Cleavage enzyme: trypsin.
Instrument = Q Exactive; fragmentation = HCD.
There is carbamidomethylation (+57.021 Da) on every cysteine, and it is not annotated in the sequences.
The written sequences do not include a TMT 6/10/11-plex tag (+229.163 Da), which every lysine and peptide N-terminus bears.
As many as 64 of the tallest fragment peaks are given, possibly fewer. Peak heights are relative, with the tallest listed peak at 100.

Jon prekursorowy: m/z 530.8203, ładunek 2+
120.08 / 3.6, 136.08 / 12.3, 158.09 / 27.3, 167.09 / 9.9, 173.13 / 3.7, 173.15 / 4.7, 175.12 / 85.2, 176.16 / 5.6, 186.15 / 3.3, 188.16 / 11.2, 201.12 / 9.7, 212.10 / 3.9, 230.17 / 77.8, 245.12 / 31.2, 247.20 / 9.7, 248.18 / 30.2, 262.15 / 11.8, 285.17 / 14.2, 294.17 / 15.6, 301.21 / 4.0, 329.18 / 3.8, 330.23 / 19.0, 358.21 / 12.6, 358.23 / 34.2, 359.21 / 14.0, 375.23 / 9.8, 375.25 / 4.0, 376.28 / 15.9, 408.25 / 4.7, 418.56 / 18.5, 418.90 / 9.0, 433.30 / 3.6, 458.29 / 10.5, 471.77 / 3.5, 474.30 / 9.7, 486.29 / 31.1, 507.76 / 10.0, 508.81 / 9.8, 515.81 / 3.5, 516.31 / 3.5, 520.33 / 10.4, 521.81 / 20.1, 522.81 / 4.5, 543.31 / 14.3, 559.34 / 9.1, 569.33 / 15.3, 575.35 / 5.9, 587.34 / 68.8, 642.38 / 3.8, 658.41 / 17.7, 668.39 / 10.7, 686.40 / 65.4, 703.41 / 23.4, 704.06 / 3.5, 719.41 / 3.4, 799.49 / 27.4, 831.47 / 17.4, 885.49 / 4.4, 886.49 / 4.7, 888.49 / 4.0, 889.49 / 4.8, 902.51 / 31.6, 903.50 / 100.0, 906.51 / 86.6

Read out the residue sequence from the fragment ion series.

Charge 2+ and m/z 530.8203 put the neutral mass of the precursor at 1059.626 Da.

y ions in order from the C-terminus, measured from water plus a proton (19.018):
y1 175.12: +156.10 = R
y2 262.15: +87.03 = S
y3 375.23: +113.08 = L/I
y4 474.30: +99.07 = V
y5 575.35: +101.05 = T
y6 703.41: +128.06 = Q
Last y ion to whole peptide (MH+): 357.22 = Q with the terminal +229.16

b series, N-terminal end first, starting from the mass of a proton (1.007):
b1 358.23: +357.22 = Q with the terminal +229.16
b2 486.29: +128.06 = Q
b3 587.34: +101.05 = T
b4 686.40: +99.06 = V
b5 799.49: +113.09 = L/I
Step from the last b ion to MH+ less water: 243.13 = a gap that fits R + S (order open)

The peptide in the match is QQTVLSR, at 1059.624 Da by calculation. The steps do not tell L from I, so the letters chosen there are not shown by the ladders.

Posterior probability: 99%
Fragment annotation: 175.12 (y1), 230.17 (cleaved tag), 587.34 (b3), 686.40 (b4), 358.23 (b1), 245.12 (y2-NH3), 486.29 (b2), 799.49 (b5), 158.09 (y1-NH3), 703.41 (y6), 521.81 (precursor-H2O++), 330.23 (a1), 658.41 (a4), 569.33 (b3-H2O), 358.21 (y3-NH3), 262.15 (y2), 668.39 (b4-H2O), 458.29 (a2), 375.23 (y3), 474.30 (y4), 201.12 (internal TV), 559.34 (a3), 575.35 (y5), 329.18 (internal QTV), 173.13 (internal TV-CO)